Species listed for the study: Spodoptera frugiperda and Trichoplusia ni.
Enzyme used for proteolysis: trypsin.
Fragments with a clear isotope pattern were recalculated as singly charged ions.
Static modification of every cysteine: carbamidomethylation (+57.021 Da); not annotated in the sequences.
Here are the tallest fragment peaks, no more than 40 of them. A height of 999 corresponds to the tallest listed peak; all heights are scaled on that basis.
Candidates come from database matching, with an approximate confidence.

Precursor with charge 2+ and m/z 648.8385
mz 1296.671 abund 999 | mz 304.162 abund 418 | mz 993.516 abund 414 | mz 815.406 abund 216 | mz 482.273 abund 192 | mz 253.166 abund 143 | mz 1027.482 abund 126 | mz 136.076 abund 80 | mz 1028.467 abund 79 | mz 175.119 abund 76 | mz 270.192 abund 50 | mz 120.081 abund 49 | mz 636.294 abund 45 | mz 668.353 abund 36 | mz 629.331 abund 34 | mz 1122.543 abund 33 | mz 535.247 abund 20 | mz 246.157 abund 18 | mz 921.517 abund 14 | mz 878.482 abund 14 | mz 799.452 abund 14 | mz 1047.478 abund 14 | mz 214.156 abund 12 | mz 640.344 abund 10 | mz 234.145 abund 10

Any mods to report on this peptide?
No, there is none to report.

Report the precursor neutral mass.
It comes to 1295.662 Da, via (m/z − 1.00728) × 2.

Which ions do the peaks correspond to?
  175.119 y1
  304.162 y2
  629.331 y5
  815.406 y6
  1027.482 y8
  270.192 b2
  482.273 b4
  668.353 b5
  878.482 b7
  993.516 b8
  253.166 b2-NH3
  1296.671 precursor

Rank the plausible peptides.
IRPDWPIDER, 0.99

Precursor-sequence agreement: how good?
Calc. m/z 648.8384, error +0.2 ppm.

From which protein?
Serrate RNA effector molecule homolog (LOC113496972, A0A7E5VVN6, Trichoplusia ni), residues 83 to 92.